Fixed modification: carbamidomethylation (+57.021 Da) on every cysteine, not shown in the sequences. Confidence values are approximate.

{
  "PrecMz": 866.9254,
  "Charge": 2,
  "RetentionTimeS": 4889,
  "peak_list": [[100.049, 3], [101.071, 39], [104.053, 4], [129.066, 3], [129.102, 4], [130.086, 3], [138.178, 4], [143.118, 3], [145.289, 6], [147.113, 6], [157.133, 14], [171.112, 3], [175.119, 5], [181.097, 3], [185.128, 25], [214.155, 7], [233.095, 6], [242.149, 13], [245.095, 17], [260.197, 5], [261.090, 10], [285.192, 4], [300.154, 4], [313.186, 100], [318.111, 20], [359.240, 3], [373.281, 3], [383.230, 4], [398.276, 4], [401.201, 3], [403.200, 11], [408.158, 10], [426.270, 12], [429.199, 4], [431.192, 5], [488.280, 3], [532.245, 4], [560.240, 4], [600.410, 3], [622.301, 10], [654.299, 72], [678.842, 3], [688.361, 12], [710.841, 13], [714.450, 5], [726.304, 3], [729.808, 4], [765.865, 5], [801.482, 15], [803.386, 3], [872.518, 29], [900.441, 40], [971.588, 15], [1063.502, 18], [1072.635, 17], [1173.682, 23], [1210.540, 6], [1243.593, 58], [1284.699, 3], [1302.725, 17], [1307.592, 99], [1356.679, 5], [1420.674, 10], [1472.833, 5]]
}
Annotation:
ion	m/z
y1 +R	175.119
y3 +LA	359.240
y4 +E	488.280
y6 +AE	688.361
y7 +D	803.386
y8 +P	900.441
y9 +Y	1063.502
y10 +M[Oxidation]	1210.540
y11 +P	1307.592
y11 2+	654.299
y12 +L	1420.674
y12 2+	710.841
b2 +AL	185.128
b3 +Q	313.186
b4 +L	426.270
y11-CH4SO	1243.593
y11-CH4SO 2+	622.301
y12-CH4SO	1356.679
y12-CH4SO 2+	678.842
y13-H2O 2+	765.865
a2	157.133
a3	285.192
a4	398.276
int(LQ-CO)	214.155
int(LQ)	242.149
int(PM[Oxidation])	245.095
int(PM[Oxidation]Y)	408.158
immonium Q	101.071
immonium M	104.053
Call: ALQLPM[Oxidation]YPDAEELAR (probable)
Modifications: oxidation on M6
Chemical formula: C76H121N19O25S
Precursor error: -8.0 ppm
Matched intensity: 70%
Backbone bonds with an ion: 11 of 14
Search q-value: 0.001
Precursor neutral mass: 1731.836 Da
Residues the ladder does not order: A1-L2, A10-E11, L13-A14

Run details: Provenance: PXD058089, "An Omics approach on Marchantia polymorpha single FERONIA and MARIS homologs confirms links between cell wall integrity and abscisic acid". The analysed material came from Marchantia polymorpha. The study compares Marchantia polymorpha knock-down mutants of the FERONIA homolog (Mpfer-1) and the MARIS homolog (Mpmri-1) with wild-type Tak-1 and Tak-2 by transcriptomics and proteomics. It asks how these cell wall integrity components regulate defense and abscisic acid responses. Conditions of this sample: run type: fraction series; material: thallus with rhizoids; pooled conditions: Tak-1, Tak-2, Mpfer-1, Mpmri-1; extract: strong cation exchange fractionation; fraction: SCX fraction 5. Digested with trypsin. Mass spectrometer Q Exactive Plus, fragmentation HCD.